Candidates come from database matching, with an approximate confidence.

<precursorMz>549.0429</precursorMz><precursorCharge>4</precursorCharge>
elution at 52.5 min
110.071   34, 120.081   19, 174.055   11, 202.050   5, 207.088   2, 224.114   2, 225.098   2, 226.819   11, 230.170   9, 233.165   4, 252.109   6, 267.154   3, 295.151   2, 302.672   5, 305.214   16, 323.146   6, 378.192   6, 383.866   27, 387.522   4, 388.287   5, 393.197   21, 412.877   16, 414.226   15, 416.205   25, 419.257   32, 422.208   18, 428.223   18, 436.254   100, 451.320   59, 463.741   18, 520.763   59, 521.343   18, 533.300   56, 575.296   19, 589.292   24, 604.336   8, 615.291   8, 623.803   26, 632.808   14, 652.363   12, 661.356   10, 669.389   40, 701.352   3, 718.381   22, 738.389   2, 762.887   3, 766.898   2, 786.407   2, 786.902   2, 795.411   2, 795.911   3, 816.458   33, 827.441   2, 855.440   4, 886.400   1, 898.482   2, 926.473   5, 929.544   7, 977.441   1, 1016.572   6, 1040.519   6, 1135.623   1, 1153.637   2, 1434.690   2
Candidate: (tmtpro)-NNAGGHANHSLFW(diox)K(tmtpro)
Certainty: fairly confident, 90%
PTMs: a TMTpro tag on the N-terminus, dioxidation on W13 and a TMTpro tag on K14 | Matched intensity: 67% | Cleavages seen: 13 of 13 | Neutral mass: 2192.142 Da | Residues the ladder does not order: none
Fragment assignments:
110.071   34 [immonium H], 120.081   19 [immonium F], 174.055   11 [unknown], 202.050   5 [unknown], 207.088   2 [internal-HS-H2O], 224.114   2 [internal-NH-CO], 225.098   2 [internal-HS], 226.819   11 [unknown], 230.170   9 [unknown], 233.165   4 [unknown], 252.109   6 [internal-NH], 267.154   3 [unknown], 295.151   2 [unknown], 302.672   5 [unknown], 305.214   16 [whole tag], 323.146   6 [internal-HAN], 378.192   6 [unknown], 383.866   27 [unknown], 387.522   4 [unknown], 388.287   5 [unknown], 393.197   21 [b9+++], 412.877   16 [unknown], 414.226   15 [unknown], 416.205   25 [unknown], 419.257   32 [b1], 422.208   18 [b10+++], 428.223   18 [b6++], 436.254   100 [unknown], 451.320   59 [y1], 463.741   18 [b7++], 520.763   59 [b8++], 521.343   18 [unknown], 533.300   56 [b2], 575.296   19 [unknown], 589.292   24 [b9++], 604.336   8 [b3], 615.291   8 [unknown], 623.803   26 [b10-H2O++], 632.808   14 [b10++], 652.363   12 [y2-NH3], 661.356   10 [b4], 669.389   40 [y2], 701.352   3 [b5-NH3], 718.381   22 [b5], 738.389   2 [y9++], 762.887   3 [b12++], 766.898   2 [y10++], 786.407   2 [y11-H2O++], 786.902   2 [y11-NH3++], 795.411   2 [y11++], 795.911   3 [y11++ 13C], 816.458   33 [y3], 827.441   2 [a6], 855.440   4 [b6], 886.400   1 [unknown], 898.482   2 [a7], 926.473   5 [b7], 929.544   7 [y4], 977.441   1 [unknown], 1016.572   6 [y5], 1040.519   6 [b8], 1135.623   1 [y6-H2O], 1153.637   2 [y6], 1434.690   2 [unknown]

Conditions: Protease for the digest: trypsin. The measurements were made on Orbitrap Fusion Lumos.